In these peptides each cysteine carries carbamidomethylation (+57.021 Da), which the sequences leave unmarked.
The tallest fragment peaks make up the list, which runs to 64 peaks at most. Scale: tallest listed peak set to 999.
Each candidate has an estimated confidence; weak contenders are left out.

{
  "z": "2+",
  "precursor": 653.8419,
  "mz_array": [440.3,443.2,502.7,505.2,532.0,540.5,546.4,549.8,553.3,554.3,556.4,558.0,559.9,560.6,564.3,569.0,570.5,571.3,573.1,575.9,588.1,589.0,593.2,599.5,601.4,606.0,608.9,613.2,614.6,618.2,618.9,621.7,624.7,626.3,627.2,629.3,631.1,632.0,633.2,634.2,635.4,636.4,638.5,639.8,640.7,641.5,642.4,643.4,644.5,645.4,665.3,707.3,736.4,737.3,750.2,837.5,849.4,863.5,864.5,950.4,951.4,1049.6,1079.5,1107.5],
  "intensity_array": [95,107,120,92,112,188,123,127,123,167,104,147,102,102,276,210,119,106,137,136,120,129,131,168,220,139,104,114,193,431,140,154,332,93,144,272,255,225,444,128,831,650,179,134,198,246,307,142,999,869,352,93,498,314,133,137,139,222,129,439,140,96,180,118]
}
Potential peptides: {"IGSVTIATNM[+15.9949]AGR": 0.99}
Formula: C53H95N17O19S | Theoretical neutral mass: 1305.6711 Da | Error: -1.4 ppm | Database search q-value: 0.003 | Protein match: Protein translocase subunit SecA (KP509_02G067600, A0A8T2V6N6) | Position in protein: 572-584 | Species: Ceratopteris richardii | Observed mass: 1305.669 Da
Annotation:
440.3: b5-18
553.3: b6-18
564.3: y5
569.0: y11(2+)
642.4: b7
643.4: b7 M+1
644.5: precursor-18(2+)
665.3: y6
736.4: y7
849.4: y8
950.4: y9
951.4: y9 M+1
1049.6: y10

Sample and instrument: The sample originates from Ceratopteris richardii. Experimental condition: run type: fraction series; material: frond extract; extract: native extract, size exclusion chromatography. Protease used: trypsin. Source instrument: Orbitrap Fusion. Fragment m/z values are accurate only to about 0.5.